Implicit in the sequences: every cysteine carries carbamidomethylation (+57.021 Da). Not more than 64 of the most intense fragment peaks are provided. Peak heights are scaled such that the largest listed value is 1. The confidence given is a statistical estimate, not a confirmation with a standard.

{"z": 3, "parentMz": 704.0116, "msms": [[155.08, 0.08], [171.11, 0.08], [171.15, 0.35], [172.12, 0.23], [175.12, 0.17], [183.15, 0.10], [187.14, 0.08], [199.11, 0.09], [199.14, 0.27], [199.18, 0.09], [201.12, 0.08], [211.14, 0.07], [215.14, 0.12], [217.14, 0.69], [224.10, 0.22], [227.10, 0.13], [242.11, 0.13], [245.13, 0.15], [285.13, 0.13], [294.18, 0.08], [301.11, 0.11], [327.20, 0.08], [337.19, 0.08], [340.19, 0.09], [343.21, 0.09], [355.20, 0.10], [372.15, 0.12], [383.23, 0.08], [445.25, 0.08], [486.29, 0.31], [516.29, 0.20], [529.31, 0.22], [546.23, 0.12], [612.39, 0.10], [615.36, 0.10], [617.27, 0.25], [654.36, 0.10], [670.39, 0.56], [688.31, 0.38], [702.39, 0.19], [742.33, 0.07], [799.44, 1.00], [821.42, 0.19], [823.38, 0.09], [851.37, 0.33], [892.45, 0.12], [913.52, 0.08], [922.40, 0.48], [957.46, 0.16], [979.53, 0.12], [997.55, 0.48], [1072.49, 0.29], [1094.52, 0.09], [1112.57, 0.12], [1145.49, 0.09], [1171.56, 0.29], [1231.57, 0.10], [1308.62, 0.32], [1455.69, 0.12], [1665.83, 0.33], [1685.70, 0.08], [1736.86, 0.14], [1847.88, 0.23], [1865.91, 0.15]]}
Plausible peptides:
- VVLLDGAFHEVDSSEM[Oxidation]AFK, 60%
Interpreted peaks:
a2 171.15
b2 199.14
y2 294.18
y11-CH4SO 1231.57
y15 1685.70
y17-CH4SO 1847.88

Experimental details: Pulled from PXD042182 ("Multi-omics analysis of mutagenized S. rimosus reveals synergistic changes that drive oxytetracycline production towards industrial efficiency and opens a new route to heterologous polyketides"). The sample is from Streptomyces rimosus subsp. rimosus. The sample: material: cells. Enzyme: trypsin. The instrument used was Q Exactive HF. Fragments with a clear isotope pattern were recalculated as singly charged ions.